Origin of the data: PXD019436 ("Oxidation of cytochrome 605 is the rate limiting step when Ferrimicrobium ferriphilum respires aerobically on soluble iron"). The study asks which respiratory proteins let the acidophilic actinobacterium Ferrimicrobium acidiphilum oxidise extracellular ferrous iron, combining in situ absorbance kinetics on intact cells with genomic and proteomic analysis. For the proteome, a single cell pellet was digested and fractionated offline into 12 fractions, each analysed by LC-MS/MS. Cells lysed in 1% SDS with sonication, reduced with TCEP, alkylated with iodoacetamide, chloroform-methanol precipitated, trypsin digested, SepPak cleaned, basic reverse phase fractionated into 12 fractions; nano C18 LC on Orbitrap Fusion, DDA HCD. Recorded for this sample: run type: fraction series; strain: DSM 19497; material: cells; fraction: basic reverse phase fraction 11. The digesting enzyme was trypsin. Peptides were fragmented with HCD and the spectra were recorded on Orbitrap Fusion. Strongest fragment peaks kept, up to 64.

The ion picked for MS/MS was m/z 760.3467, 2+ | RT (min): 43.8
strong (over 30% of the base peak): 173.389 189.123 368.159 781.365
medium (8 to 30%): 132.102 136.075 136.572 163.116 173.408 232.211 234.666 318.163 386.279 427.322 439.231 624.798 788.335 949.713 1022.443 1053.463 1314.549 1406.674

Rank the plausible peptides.
#1 YGFVWQGNSYEGL | 99%

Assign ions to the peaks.
132.10 is y1 | 189.12 is y2 | 318.16 is y3 | 1053.46 is y9 | 368.16 is b3 | 781.37 is b6 | 1022.44 is b9-17 | 1314.55 is b11-17 | 136.08 is imm. Y

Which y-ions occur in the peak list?
y1, y2, y3 and y9.